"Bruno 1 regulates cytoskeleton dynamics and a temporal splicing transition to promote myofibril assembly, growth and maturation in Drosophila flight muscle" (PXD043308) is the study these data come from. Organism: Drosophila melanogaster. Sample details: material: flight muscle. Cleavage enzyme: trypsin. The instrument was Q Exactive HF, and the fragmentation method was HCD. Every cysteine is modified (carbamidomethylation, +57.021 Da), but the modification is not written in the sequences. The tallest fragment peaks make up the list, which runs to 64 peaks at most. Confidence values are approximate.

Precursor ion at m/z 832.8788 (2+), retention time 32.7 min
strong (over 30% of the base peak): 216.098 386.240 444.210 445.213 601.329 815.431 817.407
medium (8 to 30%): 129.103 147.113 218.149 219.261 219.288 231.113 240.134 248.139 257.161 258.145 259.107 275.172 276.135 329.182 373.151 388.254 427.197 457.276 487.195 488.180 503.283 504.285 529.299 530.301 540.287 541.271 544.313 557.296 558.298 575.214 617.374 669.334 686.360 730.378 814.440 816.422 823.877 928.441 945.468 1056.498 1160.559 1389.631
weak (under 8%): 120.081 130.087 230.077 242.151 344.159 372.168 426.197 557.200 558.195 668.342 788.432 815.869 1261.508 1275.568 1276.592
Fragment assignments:
147.113: y(1) +K
218.149: y(2) +A
386.240: y(4) +PA
457.276: y(5) +A
544.313: y(6) +S
601.329: y(7) +G
730.378: y(8) +E
817.407: y(9) +S
945.468: y(10) +Q
1160.559: y(12) +SQ
1275.568: y(13) +D
1389.631: y(14) +N
276.135: b(2) +QF
129.103: y(1)-H2O
130.087: y(1)-NH3
928.441: y(10)-NH3
1056.498: y(11)-NH3
259.107: b(2)-NH3
372.168: b(3)-H2O
373.151: b(3)-NH3
487.195: b(4)-H2O
488.180: b(4)-NH3
575.214: b(5)-NH3
1261.508: b(12)-H2O
248.139: a(2)
823.877: parent-H2O++
216.098: int(SQ)
230.077: int(ND)
240.134: int(APA)
344.159: int(SQQ)
120.081: immonium F
Potential peptides:
  QFNDSQQSEGSAPAAK (99%)
PTMs: none; Formula: C68H105N21O28; Calculated mass: 1663.7438 Da; Share of listed intensity explained: 54%; Measured neutral mass: 1663.743 Da